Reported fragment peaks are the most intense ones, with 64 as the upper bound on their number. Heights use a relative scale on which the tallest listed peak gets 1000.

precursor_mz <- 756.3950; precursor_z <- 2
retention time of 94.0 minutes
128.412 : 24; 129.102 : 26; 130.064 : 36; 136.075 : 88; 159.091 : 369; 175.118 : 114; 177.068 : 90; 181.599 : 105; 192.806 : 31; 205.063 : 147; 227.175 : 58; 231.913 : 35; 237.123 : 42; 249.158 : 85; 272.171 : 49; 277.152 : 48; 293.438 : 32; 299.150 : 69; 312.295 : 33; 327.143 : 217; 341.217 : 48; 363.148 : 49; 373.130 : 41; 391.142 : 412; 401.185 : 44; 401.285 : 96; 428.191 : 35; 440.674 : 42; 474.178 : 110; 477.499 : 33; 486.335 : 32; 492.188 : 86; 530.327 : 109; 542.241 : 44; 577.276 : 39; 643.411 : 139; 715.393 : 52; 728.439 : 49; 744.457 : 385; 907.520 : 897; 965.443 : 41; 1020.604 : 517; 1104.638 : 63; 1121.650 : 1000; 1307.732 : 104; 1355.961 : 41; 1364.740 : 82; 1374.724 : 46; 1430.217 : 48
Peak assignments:
mz,ion
136.075,imm(Y)
159.091,imm(W)
175.118,y1
177.068,a2
205.063,b2
227.175,LL internal
249.158,LY-CO internal
277.152,LY internal
327.143,b3-CH4SO
363.148,a3
373.130,b3-H2O
391.142,b3
401.285,y3
428.191,b4-CH4SO
474.178,b4-H2O
492.188,b4
530.327,y4
643.411,y5
744.457,y6
907.520,y7
1020.604,y8
1121.650,y9
1307.732,y10
1364.740,y11
Best candidate: M(ox)GWTLYTLELLR [99%]
Error: -6.6 ppm
Intensity explained: 83%
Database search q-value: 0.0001
Residues whose order the peaks leave open: none

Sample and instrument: Digestion protease: trypsin. Fragmentation was carried out by HCD, with Orbitrap Fusion Lumos as the instrument.